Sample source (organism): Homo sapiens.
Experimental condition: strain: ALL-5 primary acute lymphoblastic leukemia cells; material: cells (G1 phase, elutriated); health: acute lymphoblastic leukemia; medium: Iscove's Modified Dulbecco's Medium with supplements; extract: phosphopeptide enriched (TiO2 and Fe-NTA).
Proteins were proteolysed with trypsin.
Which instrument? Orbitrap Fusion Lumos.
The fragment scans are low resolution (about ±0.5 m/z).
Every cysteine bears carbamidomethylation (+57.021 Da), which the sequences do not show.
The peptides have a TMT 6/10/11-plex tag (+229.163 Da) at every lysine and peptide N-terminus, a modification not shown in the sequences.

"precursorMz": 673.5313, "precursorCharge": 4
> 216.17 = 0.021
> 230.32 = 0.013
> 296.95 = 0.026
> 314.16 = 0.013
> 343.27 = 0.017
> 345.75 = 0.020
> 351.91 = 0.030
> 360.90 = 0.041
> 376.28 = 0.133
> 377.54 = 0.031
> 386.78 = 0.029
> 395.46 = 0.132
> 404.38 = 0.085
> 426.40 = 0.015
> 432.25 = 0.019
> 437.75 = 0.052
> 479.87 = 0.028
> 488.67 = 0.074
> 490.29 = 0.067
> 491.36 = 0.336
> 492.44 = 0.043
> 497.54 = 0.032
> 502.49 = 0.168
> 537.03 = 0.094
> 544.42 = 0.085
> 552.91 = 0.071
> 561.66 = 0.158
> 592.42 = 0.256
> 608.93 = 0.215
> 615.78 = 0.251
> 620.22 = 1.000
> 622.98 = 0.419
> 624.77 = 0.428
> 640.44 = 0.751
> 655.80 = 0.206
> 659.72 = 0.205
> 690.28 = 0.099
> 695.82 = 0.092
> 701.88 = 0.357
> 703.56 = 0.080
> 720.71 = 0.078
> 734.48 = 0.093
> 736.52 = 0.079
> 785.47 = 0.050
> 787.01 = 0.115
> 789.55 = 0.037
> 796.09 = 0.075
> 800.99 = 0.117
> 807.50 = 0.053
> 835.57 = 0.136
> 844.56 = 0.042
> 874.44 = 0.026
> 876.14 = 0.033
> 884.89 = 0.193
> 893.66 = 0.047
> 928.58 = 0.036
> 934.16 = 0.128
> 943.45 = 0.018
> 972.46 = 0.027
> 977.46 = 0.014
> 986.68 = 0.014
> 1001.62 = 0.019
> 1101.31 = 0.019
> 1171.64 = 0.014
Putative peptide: M[+15.9949]LAES[+79.9663]DES[+79.9663]GDEESVSQTDK
Estimated confidence: 0.90
Other candidates: M[+15.9949]LAES[+79.9663]DESGDEES[+79.9663]VSQTDK (confidence 0.05)
The site of the modification is ambiguous.
Chemical formula: C96[13C]8H171N23[15N]2O51P2S
Calculated monoisotopic mass: 2690.0961 Da
Precursor mass error: +0.0 ppm
Intensity explained: 28%
Bonds covered: 12 of 18
Taxon: Homo sapiens
Residues the ladder does not order: M1-L2, A3-E4, S5-D6, S8-D10, S13-V14
Identified fragments for the leading candidate:
296.95 y3(2+)
360.90 y4(2+)
376.28 y1
404.38 y5(2+)
490.29 b2
491.36 y2
492.44 y2 13C
497.54 y7(2+)
502.49 b7-98(2+)
592.42 y3
690.28 b4
720.71 b10(2+)
736.52 b11-98(2+)
785.47 b11(2+)
787.01 y12-18(2+)
789.55 y5-18
796.09 y12(2+)
800.99 b12-98(2+)
807.50 y5
844.56 b13-98(2+)
874.44 b6-98
934.16 b14-18(2+)
972.46 b6